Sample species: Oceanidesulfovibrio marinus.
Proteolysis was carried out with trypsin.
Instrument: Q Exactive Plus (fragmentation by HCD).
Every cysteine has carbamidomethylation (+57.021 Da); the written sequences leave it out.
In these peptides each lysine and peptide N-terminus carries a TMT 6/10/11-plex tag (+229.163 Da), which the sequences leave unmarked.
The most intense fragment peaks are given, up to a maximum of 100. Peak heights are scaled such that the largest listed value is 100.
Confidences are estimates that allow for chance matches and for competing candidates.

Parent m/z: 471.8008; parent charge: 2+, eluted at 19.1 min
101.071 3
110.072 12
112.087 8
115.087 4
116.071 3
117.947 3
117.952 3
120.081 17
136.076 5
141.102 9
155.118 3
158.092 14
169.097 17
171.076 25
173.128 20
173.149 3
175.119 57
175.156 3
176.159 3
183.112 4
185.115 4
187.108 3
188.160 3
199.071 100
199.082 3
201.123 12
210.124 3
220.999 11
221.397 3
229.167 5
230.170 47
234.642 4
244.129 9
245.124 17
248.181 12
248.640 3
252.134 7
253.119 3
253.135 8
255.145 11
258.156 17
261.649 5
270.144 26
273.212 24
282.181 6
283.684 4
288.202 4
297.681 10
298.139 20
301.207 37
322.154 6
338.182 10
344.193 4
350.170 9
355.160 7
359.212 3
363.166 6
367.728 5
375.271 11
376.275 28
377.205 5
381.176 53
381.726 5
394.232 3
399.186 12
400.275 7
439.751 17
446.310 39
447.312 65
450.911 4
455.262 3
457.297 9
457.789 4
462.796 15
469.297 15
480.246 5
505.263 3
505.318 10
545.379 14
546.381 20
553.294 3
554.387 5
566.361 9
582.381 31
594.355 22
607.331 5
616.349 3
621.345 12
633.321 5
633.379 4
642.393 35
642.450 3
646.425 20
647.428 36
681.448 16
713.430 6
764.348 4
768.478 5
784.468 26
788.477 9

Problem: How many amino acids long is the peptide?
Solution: It has 7 residues.

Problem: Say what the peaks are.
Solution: {"Imm-R-NH3": 112.087, "y(1)-NH3": 158.092, "y(1)": 175.119, "tag ion": 230.170, "y(2)-NH3": 245.124, "a(1)": 273.212, "int. PAI": 282.181, "b(1)": 301.207, "y(3)-NH3": 344.193, "precursor-H2O++": 462.796, "b(3)": 469.297, "a(4)": 554.387, "b(4)": 582.381, "y(6)": 642.393, "b(5)": 681.448, "b(6)": 768.478}

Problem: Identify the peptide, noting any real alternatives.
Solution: APAIVSR
Chance of being right: 0.90
Alternatives: none